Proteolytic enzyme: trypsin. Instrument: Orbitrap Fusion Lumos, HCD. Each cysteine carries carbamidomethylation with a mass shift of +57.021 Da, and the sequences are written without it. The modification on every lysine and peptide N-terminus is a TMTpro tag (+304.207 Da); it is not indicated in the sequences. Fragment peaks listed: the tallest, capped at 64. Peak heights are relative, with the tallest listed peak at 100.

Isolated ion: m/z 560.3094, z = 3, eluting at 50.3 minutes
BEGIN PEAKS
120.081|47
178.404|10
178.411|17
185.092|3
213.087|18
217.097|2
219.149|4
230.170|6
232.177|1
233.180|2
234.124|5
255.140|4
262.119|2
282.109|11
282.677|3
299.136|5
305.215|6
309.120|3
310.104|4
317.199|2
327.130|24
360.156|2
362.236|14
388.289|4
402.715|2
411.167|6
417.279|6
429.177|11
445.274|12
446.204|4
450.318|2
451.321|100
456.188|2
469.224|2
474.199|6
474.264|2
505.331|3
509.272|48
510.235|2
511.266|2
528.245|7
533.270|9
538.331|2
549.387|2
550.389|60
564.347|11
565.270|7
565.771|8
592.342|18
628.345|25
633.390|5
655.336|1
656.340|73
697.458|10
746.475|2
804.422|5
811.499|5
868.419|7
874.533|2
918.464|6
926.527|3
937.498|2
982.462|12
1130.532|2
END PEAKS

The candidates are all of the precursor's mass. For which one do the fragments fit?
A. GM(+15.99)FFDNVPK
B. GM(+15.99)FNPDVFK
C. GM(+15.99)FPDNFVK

Answer: C

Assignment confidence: 99%
Identified fragments:
y1: 451.321
y2: 550.389
y3: 697.458
y4: 811.499
y5: 926.527
b1: 362.236
b2: 509.272
b3: 656.340
b5: 868.419
b6: 982.462
b2-CH4SO: 445.274
b3-CH4SO: 592.342
b5-CH4SO: 804.422
b6-CH4SO: 918.464
a3: 628.345
int PD-CO: 185.092
int PD: 213.087
int NF-CO: 234.124
int NF: 262.119
int PDN: 327.130
int FPD: 360.156
int FPDN: 474.199
imm(F): 120.081
intact tag: 305.215